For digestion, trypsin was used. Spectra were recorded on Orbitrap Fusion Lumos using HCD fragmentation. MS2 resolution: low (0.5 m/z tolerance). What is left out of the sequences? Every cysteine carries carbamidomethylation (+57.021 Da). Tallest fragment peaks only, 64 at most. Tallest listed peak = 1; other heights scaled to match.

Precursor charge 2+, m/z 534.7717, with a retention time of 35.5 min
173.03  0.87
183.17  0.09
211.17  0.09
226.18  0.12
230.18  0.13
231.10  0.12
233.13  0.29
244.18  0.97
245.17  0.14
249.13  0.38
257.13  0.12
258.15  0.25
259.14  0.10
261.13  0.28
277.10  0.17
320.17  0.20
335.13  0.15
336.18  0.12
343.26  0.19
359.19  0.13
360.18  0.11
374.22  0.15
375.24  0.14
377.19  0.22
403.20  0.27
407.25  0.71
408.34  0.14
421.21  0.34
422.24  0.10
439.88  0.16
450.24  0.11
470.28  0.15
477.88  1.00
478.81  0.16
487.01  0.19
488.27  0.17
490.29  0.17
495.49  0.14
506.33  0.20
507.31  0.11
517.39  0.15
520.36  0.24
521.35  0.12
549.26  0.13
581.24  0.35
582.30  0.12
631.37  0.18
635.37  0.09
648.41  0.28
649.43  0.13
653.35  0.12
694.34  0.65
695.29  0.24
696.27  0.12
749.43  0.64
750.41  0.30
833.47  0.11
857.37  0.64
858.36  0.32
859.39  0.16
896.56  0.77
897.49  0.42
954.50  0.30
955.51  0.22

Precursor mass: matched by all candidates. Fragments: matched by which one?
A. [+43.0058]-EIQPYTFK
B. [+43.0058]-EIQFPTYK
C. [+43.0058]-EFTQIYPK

C, [+43.0058]-EFTQIYPK. The b and y ion matches total 2 for A, 2 for B and 12 for C.

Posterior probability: 85%
Matched peaks: y2 (244.18); y3 (407.25); y4 (520.36); y5 (648.41); y6 (749.43); y7 (896.56); b1 (173.03); b2 (320.17); b3 (421.21); b4 (549.26); y2-18 (226.18); y5-17 (631.37); b3-18 (403.20); y3 iso1 (408.34); b3 iso1 (422.24); y5 iso1 (649.43); y6 iso1 (750.41); y7 iso1 (897.49)